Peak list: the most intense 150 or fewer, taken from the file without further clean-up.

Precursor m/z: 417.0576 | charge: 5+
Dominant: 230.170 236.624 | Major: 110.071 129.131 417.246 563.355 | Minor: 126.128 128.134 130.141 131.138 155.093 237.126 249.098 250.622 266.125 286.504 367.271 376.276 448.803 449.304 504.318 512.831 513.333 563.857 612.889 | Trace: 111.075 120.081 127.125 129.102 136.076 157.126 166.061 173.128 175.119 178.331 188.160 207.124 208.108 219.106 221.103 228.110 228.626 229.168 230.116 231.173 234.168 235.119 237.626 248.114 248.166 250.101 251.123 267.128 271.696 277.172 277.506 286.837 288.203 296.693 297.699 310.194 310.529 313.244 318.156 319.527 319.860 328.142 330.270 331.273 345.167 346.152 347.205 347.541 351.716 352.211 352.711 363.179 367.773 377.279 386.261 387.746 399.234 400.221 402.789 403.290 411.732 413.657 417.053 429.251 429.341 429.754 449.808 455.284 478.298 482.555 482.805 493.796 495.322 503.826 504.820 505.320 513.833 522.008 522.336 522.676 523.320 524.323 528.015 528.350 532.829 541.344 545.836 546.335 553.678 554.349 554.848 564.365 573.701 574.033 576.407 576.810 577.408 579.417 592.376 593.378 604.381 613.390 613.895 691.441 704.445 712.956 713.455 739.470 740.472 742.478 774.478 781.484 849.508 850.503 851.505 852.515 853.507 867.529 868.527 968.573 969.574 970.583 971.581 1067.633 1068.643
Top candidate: HQPHK(tmt)VTQYK(tmt)K(tmt) (secure)
Formula: C87[13C]12H160N23[15N]3O22
Calculated monoisotopic mass: 2080.2514 Da
Error: +0.1 ppm
Matched intensity: 61%
Bonds covered: 9 of 10
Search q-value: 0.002
Precursor neutral mass: 2080.252 Da
Order not shown by the fragments: H1-Q2
Fragment annotation:
230.170,intact tag
110.071,imm. H
129.131,reporter
563.355,y_5²⁺
130.141,reporter
126.128,reporter
448.803,y_3²⁺
250.622,b_4²⁺
512.831,y_4²⁺
266.125,b_2
128.134,reporter
376.276,y_1
563.857,y_5²⁺ isotope
367.271,y_2²⁺
286.504,b_5³⁺
131.138,reporter
249.098,b_2-NH3
504.318,y_4-NH3²⁺
612.889,y_6²⁺
449.304,y_3²⁺ isotope
513.333,y_4²⁺ isotope
528.015,y_7³⁺
592.376,int. PHK(tmt)
231.173,intact tag isotope
251.123,b_4²⁺ isotope
286.837,b_5³⁺ isotope
504.820,y_4-NH3²⁺ isotope
528.350,y_7³⁺ isotope
429.251,b_5²⁺
613.390,y_6²⁺ isotope
136.076,imm. Y
554.349,y_5-H2O²⁺
235.119,int. PH
319.527,b_6³⁺
367.773,y_2²⁺ isotope
127.125,reporter
248.114,b_2-H2O
346.152,b_3-NH3
207.124,int. PH-CO
554.848,y_5-H2O²⁺ isotope
573.701,y_8³⁺
377.279,y_1 isotope
345.167,b_3-H2O
429.754,b_5²⁺ isotope
267.128,b_2 isotope
111.075,imm. H isotope
250.101,b_2-NH3 isotope
853.507,b_10²⁺
495.322,int. HK(tmt)
363.179,b_3
513.833,y_4²⁺ 2nd isotope
505.320,y_4-NH3²⁺ 2nd isotope
413.657,precursor-NH3⁵⁺
691.441,int. PHK(tmt)V
604.381,y_6-NH3²⁺
449.808,y_3²⁺ 2nd isotope
230.116,int. TQ
593.378,int. PHK(tmt) isotope
613.895,y_6²⁺ 2nd isotope
574.033,y_8³⁺ isotope
319.860,b_6³⁺ isotope

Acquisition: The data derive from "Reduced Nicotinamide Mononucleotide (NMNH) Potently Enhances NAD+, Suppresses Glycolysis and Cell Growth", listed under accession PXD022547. Sample origin: Homo sapiens. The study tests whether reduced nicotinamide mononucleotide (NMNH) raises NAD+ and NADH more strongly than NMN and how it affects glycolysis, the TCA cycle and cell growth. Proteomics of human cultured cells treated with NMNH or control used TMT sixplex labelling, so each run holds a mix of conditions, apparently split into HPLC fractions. The sample: material: cultured cells. Protease used: trypsin. Data were collected with HCD fragmentation on Orbitrap Fusion Lumos.